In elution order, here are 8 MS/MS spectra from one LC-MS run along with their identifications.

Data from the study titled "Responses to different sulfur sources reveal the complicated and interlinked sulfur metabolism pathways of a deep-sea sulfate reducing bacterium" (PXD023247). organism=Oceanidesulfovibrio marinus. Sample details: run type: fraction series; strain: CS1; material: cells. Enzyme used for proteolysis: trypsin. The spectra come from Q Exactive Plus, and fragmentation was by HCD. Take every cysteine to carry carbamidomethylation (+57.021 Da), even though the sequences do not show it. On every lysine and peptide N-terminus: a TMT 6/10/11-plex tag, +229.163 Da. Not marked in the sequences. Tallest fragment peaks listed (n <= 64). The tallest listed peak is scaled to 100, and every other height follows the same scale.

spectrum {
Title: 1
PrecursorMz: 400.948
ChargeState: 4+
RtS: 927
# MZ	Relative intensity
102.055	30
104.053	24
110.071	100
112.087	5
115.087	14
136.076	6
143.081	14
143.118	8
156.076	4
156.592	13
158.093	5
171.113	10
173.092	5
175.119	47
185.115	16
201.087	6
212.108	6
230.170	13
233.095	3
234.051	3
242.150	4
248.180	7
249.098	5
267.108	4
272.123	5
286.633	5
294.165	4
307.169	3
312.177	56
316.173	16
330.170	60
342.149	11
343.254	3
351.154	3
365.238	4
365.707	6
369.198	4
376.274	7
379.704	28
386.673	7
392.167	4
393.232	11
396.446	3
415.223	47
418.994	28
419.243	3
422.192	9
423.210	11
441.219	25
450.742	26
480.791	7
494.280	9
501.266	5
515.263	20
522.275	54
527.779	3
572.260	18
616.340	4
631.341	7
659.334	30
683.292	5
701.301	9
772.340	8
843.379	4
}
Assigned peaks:
y1	175.119
y2	312.177
y2^2	156.592
y3	441.219
y4	572.260
y4^2	286.633
y5	701.301
y5^2	351.154
y6	772.340
y6^2	386.673
y7	843.379
y7^2	422.192
b1	393.232
b2	522.275
b3	659.334
b3^2	330.170
b4^2	379.704
b5^2	415.223
b6^2	450.742
b7^2	515.263
y1-NH3	158.093
y2-H2O	294.165
y3-H2O	423.210
y3-H2O^2	212.108
y5-H2O	683.292
y5-H2O^2	342.149
a1	365.238
a2	494.280
a3	631.341
prec-H2O^4	396.446
AA-CO internal	115.087
AA internal	143.081
VA-CO internal	143.118
VA internal	171.113
AE-CO internal	173.092
AE internal	201.087
VAA internal	242.150
EH-H2O internal	249.098
EH internal	267.108
AAE internal	272.123
E immonium	102.055
M immonium	104.053
H immonium	110.071
R-NH3 immonium	112.087
Y immonium	136.076
whole tag	230.170
Peptide matches:
1) YEHVAAEMEHR (confidence 99%)
Modifications: only the fixed ones | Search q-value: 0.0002 | Order not fixed by the main ion series: none

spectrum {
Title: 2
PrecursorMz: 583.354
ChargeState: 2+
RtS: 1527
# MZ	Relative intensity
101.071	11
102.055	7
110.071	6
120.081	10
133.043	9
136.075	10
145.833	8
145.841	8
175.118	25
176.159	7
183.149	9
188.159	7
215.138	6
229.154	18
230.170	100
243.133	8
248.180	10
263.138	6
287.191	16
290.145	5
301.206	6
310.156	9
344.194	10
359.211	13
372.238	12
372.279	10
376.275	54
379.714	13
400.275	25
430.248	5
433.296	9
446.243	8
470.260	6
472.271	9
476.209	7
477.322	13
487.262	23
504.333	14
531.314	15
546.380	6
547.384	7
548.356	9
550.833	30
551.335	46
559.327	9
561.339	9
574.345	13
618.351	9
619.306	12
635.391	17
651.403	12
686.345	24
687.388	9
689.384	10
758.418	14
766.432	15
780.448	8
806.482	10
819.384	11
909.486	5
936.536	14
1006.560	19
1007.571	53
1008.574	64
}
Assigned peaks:
y1	376.275
y2	477.322
y3	548.356
y4	635.391
y5	766.432
b1	287.191
b2	400.275
b3	531.314
b4	618.351
b5	689.384
a2	372.279
prec-H2O^2	574.345
whole tag	230.170
Peptide matches:
1) GLMSATK (confidence 99%)
Modifications: only the fixed ones | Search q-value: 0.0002 | Order not fixed by the main ion series: none

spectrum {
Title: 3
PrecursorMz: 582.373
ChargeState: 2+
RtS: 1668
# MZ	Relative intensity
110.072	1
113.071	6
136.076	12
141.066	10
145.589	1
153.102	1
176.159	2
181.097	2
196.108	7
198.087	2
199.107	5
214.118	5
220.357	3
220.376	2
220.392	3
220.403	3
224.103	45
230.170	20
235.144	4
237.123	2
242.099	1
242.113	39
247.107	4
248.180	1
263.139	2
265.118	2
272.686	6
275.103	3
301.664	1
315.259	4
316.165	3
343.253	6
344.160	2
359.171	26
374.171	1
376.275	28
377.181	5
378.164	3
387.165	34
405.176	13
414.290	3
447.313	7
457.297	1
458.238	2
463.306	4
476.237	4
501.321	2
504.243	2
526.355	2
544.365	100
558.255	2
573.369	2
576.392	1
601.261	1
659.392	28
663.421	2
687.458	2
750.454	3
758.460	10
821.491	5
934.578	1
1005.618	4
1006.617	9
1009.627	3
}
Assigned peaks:
y1	376.275
y2	463.306
y3	576.392
y4	663.421
y5	750.454
y6	821.491
b1	343.253
b2	414.290
b3	501.321
a1	315.259
prec-H2O^2	573.369
whole tag	230.170
Peptide matches:
1) LASSLSK (confidence 90%)
Modifications: only the fixed ones | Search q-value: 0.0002 | Order not fixed by the main ion series: none

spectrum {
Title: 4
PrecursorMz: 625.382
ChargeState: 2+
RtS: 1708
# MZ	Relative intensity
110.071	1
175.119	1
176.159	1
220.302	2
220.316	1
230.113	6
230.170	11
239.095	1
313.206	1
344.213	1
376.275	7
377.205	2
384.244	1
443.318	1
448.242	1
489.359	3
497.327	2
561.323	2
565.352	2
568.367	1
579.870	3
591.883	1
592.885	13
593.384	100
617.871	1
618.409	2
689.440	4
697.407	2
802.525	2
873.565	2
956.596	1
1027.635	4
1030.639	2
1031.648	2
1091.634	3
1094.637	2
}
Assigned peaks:
y1	376.275
y2	489.359
y4	689.440
y5	802.525
y6	873.565
b1	377.205
b2	448.242
b3	561.323
b2-CH4SO	384.244
b3-CH4SO	497.327
b4-CH4SO	568.367
b5-CH4SO	697.407
prec-CH4SO^2	593.384
whole tag	230.170
Peptide matches:
1) M(+15.99)AIAEIK (confidence 90%)
Modifications: oxidation on M1 | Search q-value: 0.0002 | Order not fixed by the main ion series: A4-E5

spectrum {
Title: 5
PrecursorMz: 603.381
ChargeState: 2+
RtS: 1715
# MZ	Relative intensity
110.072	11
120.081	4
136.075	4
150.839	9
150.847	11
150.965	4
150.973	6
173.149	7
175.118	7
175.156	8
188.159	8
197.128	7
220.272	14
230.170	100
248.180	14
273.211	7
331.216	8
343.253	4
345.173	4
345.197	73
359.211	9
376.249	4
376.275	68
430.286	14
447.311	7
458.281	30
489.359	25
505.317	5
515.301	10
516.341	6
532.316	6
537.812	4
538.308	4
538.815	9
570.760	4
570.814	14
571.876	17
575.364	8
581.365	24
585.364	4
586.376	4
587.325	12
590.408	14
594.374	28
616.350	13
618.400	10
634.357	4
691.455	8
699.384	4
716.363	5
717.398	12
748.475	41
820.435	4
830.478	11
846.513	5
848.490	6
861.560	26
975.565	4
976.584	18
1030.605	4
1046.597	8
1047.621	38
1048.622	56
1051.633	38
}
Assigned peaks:
y1	376.275
y2	489.359
y3	590.408
y4	691.455
y5	748.475
y6	861.560
b1	345.197
b2	458.281
b3	515.301
b4	616.350
b5	717.398
b6	830.478
b5-H2O	699.384
a2	430.286
prec-H2O^2	594.374
whole tag	230.170
Peptide matches:
1) DIGTTLK (confidence 99%)
Modifications: only the fixed ones | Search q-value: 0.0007 | Order not fixed by the main ion series: none

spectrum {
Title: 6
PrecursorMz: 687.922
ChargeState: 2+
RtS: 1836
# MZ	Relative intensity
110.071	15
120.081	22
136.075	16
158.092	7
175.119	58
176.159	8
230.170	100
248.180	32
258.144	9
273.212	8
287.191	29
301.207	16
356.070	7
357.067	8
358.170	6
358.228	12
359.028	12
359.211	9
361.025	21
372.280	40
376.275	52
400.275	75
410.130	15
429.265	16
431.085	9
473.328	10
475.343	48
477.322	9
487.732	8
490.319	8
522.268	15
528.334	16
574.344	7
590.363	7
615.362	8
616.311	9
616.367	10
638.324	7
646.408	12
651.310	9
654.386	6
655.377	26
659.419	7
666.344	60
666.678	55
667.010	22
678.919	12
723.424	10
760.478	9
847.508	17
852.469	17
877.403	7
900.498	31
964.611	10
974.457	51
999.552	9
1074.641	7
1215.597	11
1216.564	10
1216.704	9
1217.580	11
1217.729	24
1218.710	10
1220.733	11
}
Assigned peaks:
y1	376.275
y2	475.343
y5	760.478
y6	847.508
y9	1074.641
b1	301.207
b2	358.228
b3	429.265
b4	528.334
b5	615.362
b8	900.498
a1	273.212
prec-H2O^2	678.919
AVS internal	258.144
whole tag	230.170
Peptide matches:
1) AGAVSGLDVK (confidence 99%)
Modifications: only the fixed ones | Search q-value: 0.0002 | Order not fixed by the main ion series: G6-D8
Likely co-fragmented peptide: GLPPEEFAER, charge 2, m/z 687.37; its peaks: y1 175.119, b2 400.275, y4 522.268, y5 651.310, b5 723.424, b6 852.469, y7 877.403, y8 974.457

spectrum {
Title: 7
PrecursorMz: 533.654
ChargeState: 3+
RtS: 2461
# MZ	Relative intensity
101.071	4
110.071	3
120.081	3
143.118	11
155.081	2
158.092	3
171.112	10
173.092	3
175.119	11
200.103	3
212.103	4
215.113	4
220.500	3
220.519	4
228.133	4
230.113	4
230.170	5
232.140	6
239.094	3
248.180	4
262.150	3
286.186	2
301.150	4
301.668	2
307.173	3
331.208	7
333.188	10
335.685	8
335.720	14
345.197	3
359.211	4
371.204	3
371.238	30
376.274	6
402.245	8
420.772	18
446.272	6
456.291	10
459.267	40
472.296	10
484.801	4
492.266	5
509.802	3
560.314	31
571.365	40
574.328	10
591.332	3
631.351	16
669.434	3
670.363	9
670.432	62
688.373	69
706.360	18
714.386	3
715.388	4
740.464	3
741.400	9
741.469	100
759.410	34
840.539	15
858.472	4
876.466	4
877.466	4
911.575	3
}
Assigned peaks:
y1	175.119
y2	232.140
y3	331.208
y4	402.245
y5	459.267
y6	560.314
y7	631.351
y8	688.373
y9	759.410
y10	858.472
b1	359.211
b2	472.296
b3	571.365
b4	670.432
b5	741.469
b6	840.539
b7	911.575
y1-NH3	158.092
y2-NH3	215.113
y7-H2O^2	307.173
y8-H2O	670.363
y8-H2O^2	335.685
y9-H2O	741.400
y9-H2O^2	371.204
VA-CO internal	143.118
AT-H2O internal	155.081
VA internal	171.112
AT internal	173.092
AGA internal	200.103
GAT-H2O internal	212.103
VAG internal	228.133
GAT internal	230.113
AGAT internal	301.150
whole tag	230.170
Peptide matches:
1) EIVVAVAGATGAVGR (confidence 99%)
Modifications: only the fixed ones | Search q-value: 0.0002 | Order not fixed by the main ion series: none
Likely co-fragmented peptide: DFVDLGM(+15.99)QIASR, charge 3, m/z 532.95; its peaks: y2 262.150, y3 333.188, y4 446.272, b2 492.266, y5 574.328, b3 591.332, b4 706.360, b6 876.466

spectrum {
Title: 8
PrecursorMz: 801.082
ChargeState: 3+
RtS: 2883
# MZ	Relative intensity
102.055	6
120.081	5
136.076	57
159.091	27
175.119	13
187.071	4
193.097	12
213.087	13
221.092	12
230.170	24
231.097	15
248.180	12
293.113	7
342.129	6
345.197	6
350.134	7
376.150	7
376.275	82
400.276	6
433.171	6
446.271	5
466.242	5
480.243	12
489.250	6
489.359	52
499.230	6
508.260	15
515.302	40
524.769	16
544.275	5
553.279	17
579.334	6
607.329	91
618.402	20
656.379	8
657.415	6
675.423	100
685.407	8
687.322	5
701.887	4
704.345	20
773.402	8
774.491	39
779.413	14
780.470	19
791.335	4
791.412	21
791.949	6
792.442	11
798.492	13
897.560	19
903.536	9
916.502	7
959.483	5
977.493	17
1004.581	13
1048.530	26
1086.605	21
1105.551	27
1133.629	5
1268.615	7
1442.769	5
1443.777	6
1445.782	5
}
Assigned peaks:
y1	376.275
y2	489.359
y3	618.402
y4	675.423
y5	774.491
y6	903.536
y7	1004.581
y8	1133.629
b1	345.197
b2	508.260
b3	607.329
b5	791.412
b6	977.493
b7	1048.530
b8	1105.551
b9	1268.615
y4-H2O	657.415
b5-H2O	773.402
b6-H2O	959.483
a3	579.334
GE internal	187.071
GY-CO internal	193.097
ET-H2O internal	213.087
GY internal	221.092
ET internal	231.097
YE internal	293.113
GYE internal	350.134
PSWAG internal	499.230
E immonium	102.055
Y immonium	136.076
W immonium	159.091
whole tag	230.170
Peptide matches:
1) DYVPSWAGYETEVGEIK (confidence 99%)
Modifications: only the fixed ones | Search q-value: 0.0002 | Order not fixed by the main ion series: P4-S5
Likely co-fragmented peptide: GLDGILVPGGFGNR, charge 2, m/z 800.95; its peaks: y1 175.119, b2 400.276, b3 515.302, b5 685.407, y7 704.345, b6 798.492, b7 897.560, y9 916.502, y11 1086.605